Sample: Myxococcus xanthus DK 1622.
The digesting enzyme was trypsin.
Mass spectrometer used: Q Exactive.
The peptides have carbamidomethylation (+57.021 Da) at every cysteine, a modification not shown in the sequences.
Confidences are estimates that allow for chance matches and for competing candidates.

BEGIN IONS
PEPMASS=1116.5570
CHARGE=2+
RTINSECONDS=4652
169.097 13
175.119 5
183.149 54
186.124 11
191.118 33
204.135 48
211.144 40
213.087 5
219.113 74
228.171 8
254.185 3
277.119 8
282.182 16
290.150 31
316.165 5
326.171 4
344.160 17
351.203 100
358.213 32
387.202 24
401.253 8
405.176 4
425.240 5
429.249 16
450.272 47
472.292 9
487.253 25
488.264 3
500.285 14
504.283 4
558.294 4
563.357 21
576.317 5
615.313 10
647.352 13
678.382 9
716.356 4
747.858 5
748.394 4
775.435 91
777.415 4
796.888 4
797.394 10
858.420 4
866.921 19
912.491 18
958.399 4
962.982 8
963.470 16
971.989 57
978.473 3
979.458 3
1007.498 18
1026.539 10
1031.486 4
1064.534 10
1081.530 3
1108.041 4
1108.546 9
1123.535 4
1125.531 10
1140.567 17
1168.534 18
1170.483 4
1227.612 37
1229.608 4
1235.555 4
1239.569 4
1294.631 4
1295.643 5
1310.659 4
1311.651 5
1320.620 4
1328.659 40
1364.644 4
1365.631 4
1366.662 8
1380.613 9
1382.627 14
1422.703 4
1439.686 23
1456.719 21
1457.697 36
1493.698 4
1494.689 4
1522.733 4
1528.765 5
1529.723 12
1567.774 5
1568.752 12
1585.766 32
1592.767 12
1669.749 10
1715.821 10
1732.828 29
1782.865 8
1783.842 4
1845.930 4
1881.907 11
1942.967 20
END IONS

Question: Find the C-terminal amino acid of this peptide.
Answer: Lysine (K).

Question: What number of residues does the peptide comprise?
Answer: It has 20 residues.

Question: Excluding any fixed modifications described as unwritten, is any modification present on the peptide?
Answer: No.

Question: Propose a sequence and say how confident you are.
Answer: AFAPIFEQTSNNHPDIVFGK
Certainty: 99%

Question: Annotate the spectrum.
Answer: y2 (204.135), y3 (351.203), y4 (450.272), y5 (563.357), y6 (678.382), y7 (775.435), y8 (912.491), y9 (1026.539), y10 (1140.567), y11 (1227.612), y12 (1328.659), y13 (1456.719), y14 (1585.766), y15 (1732.828), y15^2+ (866.921), y16 (1845.930), y17 (1942.967), y17^2+ (971.989), y18^2+ (1007.498), b2 (219.113), b3 (290.150), b4 (387.202), b5 (500.285), b6 (647.352), b12 (1320.620), b13 (1457.697), b15 (1669.749), b16 (1782.865), b17 (1881.907), y2-18 (186.124), y12-18 (1310.659), y14-17 (1568.752), y15-17 (1715.821), y17-18^2+ (962.982), y17-17^2+ (963.470), b13-18 (1439.686), a2 (191.118), a5 (472.292), parent-17^2+ (1108.041), int. AP (169.097), int. PI-28 (183.149), int. PI (211.144), int. PD (213.087), int. FE (277.119), int. API (282.182), int. FAP (316.165), int. PDI (326.171), int. PIF (358.213), int. FEQ (405.176), int. PDIV (425.240), int. FAPI (429.249), int. PIFE (487.253), int. PIFEQ (615.313), parent-17^2+ isotope (1108.546)

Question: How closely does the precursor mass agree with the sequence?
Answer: The m/z calculates to 1116.5578, so the error is -0.7 ppm.